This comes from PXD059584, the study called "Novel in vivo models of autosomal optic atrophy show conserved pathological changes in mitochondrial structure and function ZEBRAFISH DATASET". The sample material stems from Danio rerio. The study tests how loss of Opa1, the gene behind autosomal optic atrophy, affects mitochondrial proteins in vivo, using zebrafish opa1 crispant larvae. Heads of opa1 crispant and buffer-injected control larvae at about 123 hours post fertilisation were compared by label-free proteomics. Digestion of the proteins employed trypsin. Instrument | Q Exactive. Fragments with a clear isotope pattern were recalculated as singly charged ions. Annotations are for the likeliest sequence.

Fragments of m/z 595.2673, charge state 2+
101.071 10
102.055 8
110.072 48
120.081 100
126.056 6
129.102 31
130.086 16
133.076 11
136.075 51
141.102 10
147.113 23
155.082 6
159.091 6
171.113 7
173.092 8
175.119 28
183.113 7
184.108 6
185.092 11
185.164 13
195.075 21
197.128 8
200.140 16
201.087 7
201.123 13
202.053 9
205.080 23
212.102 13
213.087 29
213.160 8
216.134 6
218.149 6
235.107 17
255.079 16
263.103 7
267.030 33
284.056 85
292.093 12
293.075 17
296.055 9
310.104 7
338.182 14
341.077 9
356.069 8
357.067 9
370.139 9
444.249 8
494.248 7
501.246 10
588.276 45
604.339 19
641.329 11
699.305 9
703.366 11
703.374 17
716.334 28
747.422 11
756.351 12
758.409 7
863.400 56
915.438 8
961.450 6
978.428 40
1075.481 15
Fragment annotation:
mz,ion
175.119,y1 +R
338.182,y2 +Y
501.246,y3 +Y
588.276,y4 +S
716.334,y5 +Q
863.400,y6 +F
978.428,y7 +D
1075.481,y8 +P
212.102,b2 +NP
699.305,y5-17
195.075,b2-17
310.104,b3-17
184.108,a2
101.071,Imm-Q
120.081,Imm-F
136.075,Imm-Y
Leading candidate: NPDFQSYYR
Conf.: 0.99
Alternatives: none in contention
Elemental formula: C54H72N14O17
Calculated monoisotopic mass: 1188.5200 Da
Matched intensity: 40%
Backbone bonds with an ion: 8 of 8
Order taken from the database: none